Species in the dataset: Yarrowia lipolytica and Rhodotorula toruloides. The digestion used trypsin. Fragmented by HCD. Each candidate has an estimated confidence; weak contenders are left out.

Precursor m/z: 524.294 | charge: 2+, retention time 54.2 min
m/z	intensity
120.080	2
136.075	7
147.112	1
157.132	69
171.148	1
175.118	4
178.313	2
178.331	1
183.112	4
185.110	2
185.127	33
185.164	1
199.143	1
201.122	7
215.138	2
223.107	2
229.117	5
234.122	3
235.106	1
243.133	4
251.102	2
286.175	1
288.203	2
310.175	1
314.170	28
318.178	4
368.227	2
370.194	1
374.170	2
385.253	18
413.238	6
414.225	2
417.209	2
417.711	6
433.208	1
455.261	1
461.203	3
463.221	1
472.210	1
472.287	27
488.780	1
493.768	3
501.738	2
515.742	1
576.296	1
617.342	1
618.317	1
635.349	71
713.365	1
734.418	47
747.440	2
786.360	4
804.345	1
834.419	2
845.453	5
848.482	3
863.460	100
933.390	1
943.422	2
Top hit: AIEVYSPLR
Confidence in the match: 0.99
Calculated monoisotopic mass: 1046.5760 Da; Bonds covered: 8 of 8; Neutral mass: 1046.573 Da; Cleavage: one end was not made by the enzyme; Order taken from the database: none
Ions assigned: 136.075 (imm. Y); 157.132 (a2+); 175.118 (y1+); 185.127 (b2+); 201.122 (EV-CO internal); 215.138 (IE-CO internal); 223.107 (YS-CO internal); 229.117 (EV internal); 243.133 (IE internal); 251.102 (YS internal); 286.175 (a3+); 288.203 (y2+); 314.170 (b3+); 318.178 (y5++); 368.227 (y3-NH3+); 385.253 (y3+); 413.238 (b4+); 455.261 (y4-NH3+); 472.287 (y4+); 488.780 (y8++); 576.296 (b5+); 617.342 (y5-H2O+); 618.317 (y5-NH3+); 635.349 (y5+); 734.418 (y6+); 845.453 (y7-H2O+); 863.460 (y7+)